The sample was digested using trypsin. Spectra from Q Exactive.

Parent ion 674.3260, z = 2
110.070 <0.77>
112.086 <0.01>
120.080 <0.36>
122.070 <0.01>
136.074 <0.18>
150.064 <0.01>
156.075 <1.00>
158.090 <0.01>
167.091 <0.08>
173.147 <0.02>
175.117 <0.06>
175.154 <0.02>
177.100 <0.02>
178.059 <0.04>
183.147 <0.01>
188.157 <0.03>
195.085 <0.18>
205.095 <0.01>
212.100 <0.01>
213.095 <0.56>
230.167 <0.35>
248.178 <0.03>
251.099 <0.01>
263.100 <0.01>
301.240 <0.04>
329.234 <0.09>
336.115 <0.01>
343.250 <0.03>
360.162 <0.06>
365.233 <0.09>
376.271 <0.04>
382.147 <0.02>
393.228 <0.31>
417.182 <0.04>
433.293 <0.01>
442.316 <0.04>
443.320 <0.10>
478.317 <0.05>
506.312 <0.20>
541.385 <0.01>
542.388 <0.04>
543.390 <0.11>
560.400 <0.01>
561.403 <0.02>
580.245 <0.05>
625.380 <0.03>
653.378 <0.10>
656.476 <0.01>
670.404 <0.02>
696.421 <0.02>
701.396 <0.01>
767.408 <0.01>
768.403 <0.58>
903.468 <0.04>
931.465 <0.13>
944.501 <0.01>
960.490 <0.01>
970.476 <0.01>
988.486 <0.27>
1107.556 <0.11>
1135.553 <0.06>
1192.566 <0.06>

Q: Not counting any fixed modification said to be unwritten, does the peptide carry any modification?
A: Yes. On the peptide: a TMT 6/10/11-plex tag on the N-terminus.

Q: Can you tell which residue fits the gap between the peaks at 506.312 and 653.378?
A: The spacing of 147.066 matches phenylalanine (F), whose residue mass is 147.068.

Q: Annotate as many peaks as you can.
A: {"y1": 156.075, "y2": 213.095, "y3": 360.162, "y4": 417.182, "y5": 580.245, "b1": 393.228, "b2": 506.312, "b3": 653.378, "b4": 768.403, "b5": 931.465, "b6": 988.486, "b7": 1135.553, "b8": 1192.566, "y2-H2O": 195.085, "b6-H2O": 970.476, "a1": 365.233, "a2": 478.317, "a3": 625.380, "a5": 903.468, "a6": 960.490, "a7": 1107.556, "internal GF-CO": 177.100, "internal GF": 205.095, "internal FD": 263.100, "internal DYG": 336.115, "imm. H": 110.070, "imm. F": 120.080, "imm. Y": 136.074, "intact tag": 230.167}

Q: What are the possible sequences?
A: (tmt)-YIFDYGFGH (99%)

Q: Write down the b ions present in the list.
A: b1, b2, b3, b4, b5, b6, b7 and b8.